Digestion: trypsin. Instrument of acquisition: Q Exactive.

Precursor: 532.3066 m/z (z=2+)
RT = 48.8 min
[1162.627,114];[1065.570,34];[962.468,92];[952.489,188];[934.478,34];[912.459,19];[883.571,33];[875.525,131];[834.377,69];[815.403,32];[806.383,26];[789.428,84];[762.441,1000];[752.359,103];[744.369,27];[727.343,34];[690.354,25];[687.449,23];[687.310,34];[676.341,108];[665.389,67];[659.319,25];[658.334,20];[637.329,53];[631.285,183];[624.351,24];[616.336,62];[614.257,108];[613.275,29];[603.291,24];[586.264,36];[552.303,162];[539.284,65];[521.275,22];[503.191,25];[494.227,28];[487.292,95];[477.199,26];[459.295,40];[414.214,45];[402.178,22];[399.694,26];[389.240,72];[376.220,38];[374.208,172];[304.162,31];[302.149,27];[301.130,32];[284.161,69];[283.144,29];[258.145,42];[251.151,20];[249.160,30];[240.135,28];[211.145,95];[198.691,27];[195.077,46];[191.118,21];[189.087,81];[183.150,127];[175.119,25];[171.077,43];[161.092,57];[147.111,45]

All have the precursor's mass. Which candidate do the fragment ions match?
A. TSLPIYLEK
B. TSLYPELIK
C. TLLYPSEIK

TSLPIYLEK, option A.

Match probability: 99%
Peak labels: 147.111: y1, 389.240: y3, 552.303: y4, 665.389: y5, 762.441: y6, 875.525: y7, 189.087: b2, 258.145: y2-H2O, 171.077: b2-H2O, 284.161: b3-H2O, 161.092: a2, 374.208: int(PIY), 487.292: int(LPIY), 616.336: int(PIYLE)